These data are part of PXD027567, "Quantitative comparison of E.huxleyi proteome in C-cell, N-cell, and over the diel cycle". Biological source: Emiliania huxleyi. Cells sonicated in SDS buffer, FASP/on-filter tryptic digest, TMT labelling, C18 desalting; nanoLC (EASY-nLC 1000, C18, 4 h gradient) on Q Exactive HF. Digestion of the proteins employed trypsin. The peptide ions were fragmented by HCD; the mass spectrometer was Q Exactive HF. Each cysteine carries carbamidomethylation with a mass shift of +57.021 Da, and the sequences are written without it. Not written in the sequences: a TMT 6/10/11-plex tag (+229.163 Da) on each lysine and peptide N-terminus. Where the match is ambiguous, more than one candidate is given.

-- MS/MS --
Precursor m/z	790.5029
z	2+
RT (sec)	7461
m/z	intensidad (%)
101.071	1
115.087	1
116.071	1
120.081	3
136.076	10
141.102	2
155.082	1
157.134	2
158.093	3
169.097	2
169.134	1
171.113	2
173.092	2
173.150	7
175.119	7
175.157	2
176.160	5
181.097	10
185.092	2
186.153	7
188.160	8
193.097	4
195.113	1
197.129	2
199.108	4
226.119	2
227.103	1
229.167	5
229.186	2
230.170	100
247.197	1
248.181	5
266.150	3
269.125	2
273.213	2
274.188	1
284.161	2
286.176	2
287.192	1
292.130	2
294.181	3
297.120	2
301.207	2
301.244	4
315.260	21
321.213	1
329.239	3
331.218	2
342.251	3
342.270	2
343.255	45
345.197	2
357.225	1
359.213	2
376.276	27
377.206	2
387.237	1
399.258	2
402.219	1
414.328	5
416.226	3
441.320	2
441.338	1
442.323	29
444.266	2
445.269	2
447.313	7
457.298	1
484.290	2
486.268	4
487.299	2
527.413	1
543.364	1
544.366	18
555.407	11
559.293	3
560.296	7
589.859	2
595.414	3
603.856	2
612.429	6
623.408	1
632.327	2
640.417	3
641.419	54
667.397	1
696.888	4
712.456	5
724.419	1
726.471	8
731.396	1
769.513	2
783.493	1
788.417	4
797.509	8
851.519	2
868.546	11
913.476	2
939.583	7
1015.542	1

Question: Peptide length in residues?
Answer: 12 residues long.

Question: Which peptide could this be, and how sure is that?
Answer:
1) IVLGNAAAPPAK, 0.99

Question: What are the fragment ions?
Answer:
y_1: 376.276
y_2: 447.313
y_3: 544.366
y_4: 641.419
y_5: 712.456
y_6: 783.493
b_1: 343.255
b_2: 442.323
b_3: 555.407
b_4: 612.429
b_5: 726.471
b_6: 797.509
b_7: 868.546
b_8: 939.583
y_4-18: 623.408
b_7-17: 851.519
a_1: 315.260
a_2: 414.328
a_3: 527.413
a_6: 769.513
internal AP-28: 141.102
internal AP: 169.097
internal LG: 171.113
internal PP: 195.113
internal APP: 266.150
tag ion: 230.170

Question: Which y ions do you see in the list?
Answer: y1, y2, y3, y4, y5 and y6.